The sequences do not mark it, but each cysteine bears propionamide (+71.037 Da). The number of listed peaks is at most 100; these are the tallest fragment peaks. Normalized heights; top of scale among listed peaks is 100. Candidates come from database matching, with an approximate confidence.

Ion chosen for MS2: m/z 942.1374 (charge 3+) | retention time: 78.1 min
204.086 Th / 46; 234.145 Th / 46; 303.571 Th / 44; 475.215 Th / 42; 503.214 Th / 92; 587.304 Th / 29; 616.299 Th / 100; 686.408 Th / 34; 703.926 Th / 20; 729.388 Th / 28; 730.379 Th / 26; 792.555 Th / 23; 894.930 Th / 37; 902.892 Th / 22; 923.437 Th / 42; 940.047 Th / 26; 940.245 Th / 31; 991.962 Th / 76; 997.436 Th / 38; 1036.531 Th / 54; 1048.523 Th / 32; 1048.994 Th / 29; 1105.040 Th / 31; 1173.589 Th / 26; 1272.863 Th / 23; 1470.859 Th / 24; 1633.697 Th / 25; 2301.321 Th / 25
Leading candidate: [-17.0265]-QVEYLLIHGTADDNVHFQQSAQISK
Estimated probability: 0.90
Modifications: cyclisation to pyroglutamate on the N-terminus
Elemental formula: C125H190N34O41
Calculated monoisotopic mass: 2823.3828 Da
Precursor mass error: +2.7 ppm
Matched intensity: 59%
Bonds covered: 9 of 24
Protein match: Dipeptidyl peptidase 4 (DPP4, P81425)
Observed mass: 2823.390 Da
Residues the ladder does not order: Q1-Y4, T10-V15, F17-I23, S24-K25
What each peak is:
mz,ion
616.299,b5+
503.214,b4+
991.962,y18++
1036.531,b9+
234.145,y2+
923.437,y17++
475.215,a4+
894.930,b16++
1048.523,y19++
1105.040,y20++
587.304,y10++
729.388,b6+
1173.589,y10+

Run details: The sample is from Bos taurus. Sample details: strain: German Holstein; material: kidney cortex and medulla; medium: total mixed ration, 15% crude protein. Proteolytic enzyme: trypsin. Measured on Q Exactive HF.